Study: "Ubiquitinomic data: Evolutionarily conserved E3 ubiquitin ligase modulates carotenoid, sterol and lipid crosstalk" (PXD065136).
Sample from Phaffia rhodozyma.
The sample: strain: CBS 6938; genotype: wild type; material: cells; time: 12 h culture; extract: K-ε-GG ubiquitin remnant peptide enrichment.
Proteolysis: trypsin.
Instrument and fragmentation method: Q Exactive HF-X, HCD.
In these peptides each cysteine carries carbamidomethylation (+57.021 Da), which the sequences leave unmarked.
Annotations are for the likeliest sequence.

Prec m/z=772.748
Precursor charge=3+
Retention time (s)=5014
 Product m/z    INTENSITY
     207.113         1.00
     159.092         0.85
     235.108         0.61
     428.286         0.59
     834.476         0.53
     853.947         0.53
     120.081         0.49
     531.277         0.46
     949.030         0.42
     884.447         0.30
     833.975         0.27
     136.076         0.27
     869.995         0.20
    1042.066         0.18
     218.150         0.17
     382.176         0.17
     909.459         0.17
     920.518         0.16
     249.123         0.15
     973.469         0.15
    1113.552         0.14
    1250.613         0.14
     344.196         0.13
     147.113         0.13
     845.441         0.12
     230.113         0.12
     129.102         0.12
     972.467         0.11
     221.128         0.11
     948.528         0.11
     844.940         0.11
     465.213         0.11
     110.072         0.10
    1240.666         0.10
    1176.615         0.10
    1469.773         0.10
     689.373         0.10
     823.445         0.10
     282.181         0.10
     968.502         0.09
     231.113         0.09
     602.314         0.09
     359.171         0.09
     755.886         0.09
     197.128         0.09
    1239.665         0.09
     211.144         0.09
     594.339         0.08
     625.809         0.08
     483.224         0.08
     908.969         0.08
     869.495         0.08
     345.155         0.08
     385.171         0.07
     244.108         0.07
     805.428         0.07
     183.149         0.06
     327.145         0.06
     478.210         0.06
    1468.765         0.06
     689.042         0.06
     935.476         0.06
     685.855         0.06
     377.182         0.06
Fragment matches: 147.113 is y1 +K | 218.150 is y2 +A | 428.286 is y4 +PL | 833.975 is y15 2+ | 869.495 is y16 2+ +A | 948.528 is y18 2+ +GT | 235.108 is b2 +AY | 478.210 is b4 +WG | 129.102 is y1-H2O | 207.113 is a2 | 183.149 is int(PL-CO) | 197.128 is int(VP) | 211.144 is int(PL) | 230.113 is int(GTA) | 244.108 is int(WG) | 282.181 is int(PLA) | 327.145 is int(WGT-H2O) | 344.196 is int(FVP) | 345.155 is int(WGT) | 110.072 is imm. H | 120.081 is imm. F | 136.076 is imm. Y | 159.092 is imm. W | 834.476 is y15 2+ isotope
Candidate: AYWGTAPTGRPHIAYFVPLAK
Estimated confidence: probable, 90%
Formula: C112H162N28O26
Backbone bonds with an ion: 8 of 20
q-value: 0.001
Protein: Tyrosine--tRNA ligase (A0A0F7SRF6)
Species: Phaffia rhodozyma
Neutral mass: 2315.222 Da
Order taken from the database: A1-Y2, P7-V17, P18-L19
Probable second peptide in the scan: SFFTQPVFLHTQPNAAPSAEK, charge 3, m/z 773.06; its peaks: 382.176 is b3 | 483.224 is b4 | 531.277 is y5 | 602.314 is y6 | 884.447 is y9 | 1113.552 is y11 | 1250.613 is y12